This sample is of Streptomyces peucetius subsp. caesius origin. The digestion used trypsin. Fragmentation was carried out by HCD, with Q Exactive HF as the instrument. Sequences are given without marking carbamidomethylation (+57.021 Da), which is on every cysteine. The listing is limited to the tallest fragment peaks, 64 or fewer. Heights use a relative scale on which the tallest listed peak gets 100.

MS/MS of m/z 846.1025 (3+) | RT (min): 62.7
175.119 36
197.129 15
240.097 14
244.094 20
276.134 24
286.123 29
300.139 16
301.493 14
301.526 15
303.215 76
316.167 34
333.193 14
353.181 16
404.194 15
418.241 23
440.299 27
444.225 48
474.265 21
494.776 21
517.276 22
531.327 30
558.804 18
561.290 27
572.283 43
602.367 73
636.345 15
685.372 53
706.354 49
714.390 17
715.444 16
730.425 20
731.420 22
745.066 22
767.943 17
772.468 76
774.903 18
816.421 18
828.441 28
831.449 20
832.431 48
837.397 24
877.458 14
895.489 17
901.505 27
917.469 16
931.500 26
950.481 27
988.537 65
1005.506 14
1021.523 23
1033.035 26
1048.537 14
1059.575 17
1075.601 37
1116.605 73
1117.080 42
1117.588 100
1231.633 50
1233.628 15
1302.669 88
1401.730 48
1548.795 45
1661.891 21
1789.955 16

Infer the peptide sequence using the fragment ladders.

In neutral form, the 3+ precursor at m/z 846.1025 has a mass of 2535.286 Da.

Start at 19.018 (water plus a proton) and follow the y series from the C-terminus:
y2 303.215: +284.197 = a gap that could be K + R
y3 418.241: +115.026 = D
y4 531.327: +113.086 = L/I
y5 602.367: +71.040 = A
y6 715.444: +113.077 = L/I
y7 772.468: +57.024 = G
y8 901.505: +129.037 = E
y9 988.537: +87.032 = S
y10 1059.575: +71.038 = A
y11 1116.605: +57.030 = G
y12 1231.633: +115.028 = D
y13 1302.669: +71.036 = A
y14 1401.730: +99.061 = V
y15 1548.795: +147.065 = F
y16 1661.891: +113.096 = L/I
y17 1789.955: +128.064 = Q
How far from the last y ion to MH+? 746.34 = a gap (residues unknown)

Putting the steps together: {746.34}QLFVADGASEGLALD{284.197}. This is not a full sequence. L = Leu or Ile.

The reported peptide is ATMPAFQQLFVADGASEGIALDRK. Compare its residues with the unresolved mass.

- ATMPAFQ: calculated 746.342, observed 746.34
- RK: calculated 284.196, observed 284.197
Total: 2535.279 Da calculated, 2535.286 Da from the precursor.

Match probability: 0.99
Fragment assignments: 244.094 int ADG; 276.134 a3; 286.123 b3-18; 300.139 int MPA; 303.215 y2; 316.167 int PAF; 404.194 int FQQ; 418.241 y3; 444.225 int PAFQ; 494.776 y9^2; 517.276 int FQQL; 531.327 y4; 558.804 y11^2; 572.283 int PAFQQ; 602.367 y5; 685.372 int PAFQQL; 715.444 y6; 772.468 y7; 774.903 y15^2; 831.449 y16^2; 895.489 y17^2; 901.505 y8; 988.537 y9; 1033.035 y19^2; 1059.575 y10; 1116.605 y11; 1117.080 y21^2; 1117.588 y21^2 13C; 1231.633 y12; 1302.669 y13; 1401.730 y14; 1548.795 y15; 1661.891 y16; 1789.955 y17